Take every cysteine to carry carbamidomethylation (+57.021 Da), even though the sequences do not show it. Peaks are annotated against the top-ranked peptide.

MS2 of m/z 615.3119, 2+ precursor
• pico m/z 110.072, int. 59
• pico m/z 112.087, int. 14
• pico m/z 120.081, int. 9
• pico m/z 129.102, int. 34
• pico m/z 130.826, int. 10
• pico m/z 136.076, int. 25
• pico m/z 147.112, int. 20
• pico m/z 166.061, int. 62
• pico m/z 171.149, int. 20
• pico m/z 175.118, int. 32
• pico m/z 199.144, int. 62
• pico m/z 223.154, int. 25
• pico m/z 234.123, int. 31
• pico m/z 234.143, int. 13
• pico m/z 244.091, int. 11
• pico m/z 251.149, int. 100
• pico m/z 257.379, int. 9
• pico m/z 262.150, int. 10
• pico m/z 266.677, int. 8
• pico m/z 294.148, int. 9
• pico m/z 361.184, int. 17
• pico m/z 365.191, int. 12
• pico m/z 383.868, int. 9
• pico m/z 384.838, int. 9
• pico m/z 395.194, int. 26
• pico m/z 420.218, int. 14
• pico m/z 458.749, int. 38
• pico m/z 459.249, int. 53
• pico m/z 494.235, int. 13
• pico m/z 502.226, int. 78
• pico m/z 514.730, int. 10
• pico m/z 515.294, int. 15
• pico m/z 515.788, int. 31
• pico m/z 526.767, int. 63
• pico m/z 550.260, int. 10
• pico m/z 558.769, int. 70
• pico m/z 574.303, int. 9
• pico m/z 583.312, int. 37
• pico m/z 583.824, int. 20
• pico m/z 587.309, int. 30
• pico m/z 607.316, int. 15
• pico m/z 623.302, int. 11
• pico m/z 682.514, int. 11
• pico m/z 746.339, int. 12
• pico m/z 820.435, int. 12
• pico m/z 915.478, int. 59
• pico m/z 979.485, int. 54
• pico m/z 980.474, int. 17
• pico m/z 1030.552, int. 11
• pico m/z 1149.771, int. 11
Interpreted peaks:
251.149,b2
558.769,y9++
526.767,y9-CH4SO++
915.478,y8-CH4SO
110.072,imm(H)
979.485,y8
583.312,p-CH4SO++
129.102,y1-H2O
395.194,y3
223.154,a2
147.112,y1
607.316,b5
494.235,b4
365.191,b3
623.302,y5
550.260,y9-NH3++
294.148,y2
Top candidate: IHNELVETM(ox)K - 99%
Theoretical neutral mass: 1228.6122 Da
Intensity explained: 46%
Cleavages seen: 8 of 9
Neutral mass: 1228.609 Da
Residues the ladder does not order: V6-E7

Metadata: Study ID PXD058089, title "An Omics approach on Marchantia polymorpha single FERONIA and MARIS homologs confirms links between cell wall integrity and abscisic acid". Biological source: Marchantia polymorpha. Experimental condition: run type: fraction series; material: thallus with rhizoids; pooled conditions: Tak-1, Tak-2, Mpfer-1, Mpmri-1; extract: strong cation exchange fractionation; fraction: SCX fraction 8. Proteolytic enzyme: trypsin. Fragmentation: HCD; instrument: Q Exactive Plus.